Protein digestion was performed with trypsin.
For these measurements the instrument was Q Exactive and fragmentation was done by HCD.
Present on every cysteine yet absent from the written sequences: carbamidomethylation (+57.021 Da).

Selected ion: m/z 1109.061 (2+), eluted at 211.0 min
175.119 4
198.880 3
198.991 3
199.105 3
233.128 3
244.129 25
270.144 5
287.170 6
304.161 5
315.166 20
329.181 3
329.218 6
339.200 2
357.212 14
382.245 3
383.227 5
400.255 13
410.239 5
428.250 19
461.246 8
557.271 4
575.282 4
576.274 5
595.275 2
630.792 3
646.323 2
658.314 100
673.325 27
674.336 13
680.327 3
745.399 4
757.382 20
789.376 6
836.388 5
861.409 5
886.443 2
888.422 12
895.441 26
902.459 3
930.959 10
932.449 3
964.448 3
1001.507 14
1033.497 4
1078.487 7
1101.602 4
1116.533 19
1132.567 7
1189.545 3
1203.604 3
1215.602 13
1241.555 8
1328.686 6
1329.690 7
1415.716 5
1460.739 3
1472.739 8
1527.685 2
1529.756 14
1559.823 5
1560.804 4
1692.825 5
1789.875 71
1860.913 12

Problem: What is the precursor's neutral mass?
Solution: Multiplying (m/z − 1.00728) by 2 gives a neutral mass of 2216.107 Da.

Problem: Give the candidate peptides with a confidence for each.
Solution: {"SGVIAPYGGSLVDLMVPQEER": 0.99}

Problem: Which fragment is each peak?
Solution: y1 = 175.12, y2 = 304.16, y5 = 658.31, y6 = 757.38, y7 = 888.42, y8 = 1001.51, y9 = 1116.53, y10 = 1215.60, y11 = 1328.69, y12 = 1415.72, y13 = 1472.74, y14 = 1529.76, y15 = 1692.83, y16 = 1789.88, y16 2+ = 895.44, y17 = 1860.91, y17 2+ = 930.96, b3 = 244.13, b4 = 357.21, b5 = 428.25, b12 = 1101.60, b14 = 1329.69, b15 = 1460.74, b16 = 1559.82, y16-H2O 2+ = 886.44, b4-H2O = 339.20, b5-H2O = 410.24, a4 = 329.22, a5 = 400.26, int. GGSL = 315.17, int. PYGGSL = 575.28